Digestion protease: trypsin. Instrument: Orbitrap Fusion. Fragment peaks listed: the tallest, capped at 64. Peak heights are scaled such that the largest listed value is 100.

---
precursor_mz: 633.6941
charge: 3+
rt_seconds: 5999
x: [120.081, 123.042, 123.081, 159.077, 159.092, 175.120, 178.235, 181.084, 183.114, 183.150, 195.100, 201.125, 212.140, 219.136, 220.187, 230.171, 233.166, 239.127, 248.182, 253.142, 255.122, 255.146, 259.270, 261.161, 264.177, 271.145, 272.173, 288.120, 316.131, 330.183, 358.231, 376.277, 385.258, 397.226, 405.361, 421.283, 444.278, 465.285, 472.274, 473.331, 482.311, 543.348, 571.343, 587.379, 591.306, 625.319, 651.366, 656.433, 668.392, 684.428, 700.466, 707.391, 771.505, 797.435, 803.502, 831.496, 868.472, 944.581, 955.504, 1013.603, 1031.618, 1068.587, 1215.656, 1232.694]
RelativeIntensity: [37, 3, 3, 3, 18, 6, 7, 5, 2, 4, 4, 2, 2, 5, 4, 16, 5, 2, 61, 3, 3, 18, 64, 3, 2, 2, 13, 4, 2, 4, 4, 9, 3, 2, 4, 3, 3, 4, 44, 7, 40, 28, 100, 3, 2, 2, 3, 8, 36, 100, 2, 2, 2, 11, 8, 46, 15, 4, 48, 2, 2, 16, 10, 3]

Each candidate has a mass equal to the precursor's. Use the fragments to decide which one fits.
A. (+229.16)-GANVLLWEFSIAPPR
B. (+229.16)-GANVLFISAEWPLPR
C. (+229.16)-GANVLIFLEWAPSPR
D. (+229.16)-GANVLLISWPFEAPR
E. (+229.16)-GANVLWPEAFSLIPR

Candidate B. Looking at matched b and y ions, we get 7 for A, 17 for B, 9 for C, 7 for D and 8 for E.

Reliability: secure
Fragment annotation:
- b5, 684.428
- b4, 571.343
- y8, 955.504
- b6, 831.496
- b3, 472.274
- y4, 482.311
- immonium F, 120.081
- y5, 668.392
- a4, 543.348
- y2-17, 255.146
- immonium W, 159.092
- cleaved tag, 230.171
- y9, 1068.587
- y7, 868.472
- y2, 272.173
- y6, 797.435
- y10, 1215.656
- a5, 656.433
- a6, 803.502
- y1, 175.120
- LF-28 internal, 233.166
- b7, 944.581
- y4-17, 465.285
- b2, 358.231
- SAE internal, 288.120
- LF internal, 261.161
- a3, 444.278
- y5-17, 651.366
- y3, 385.258
- SA internal, 159.077
- EW internal, 316.131
- IS-18 internal, 183.114
- b8, 1031.618
- IS internal, 201.125
- b8-18, 1013.603
- WPL internal, 397.226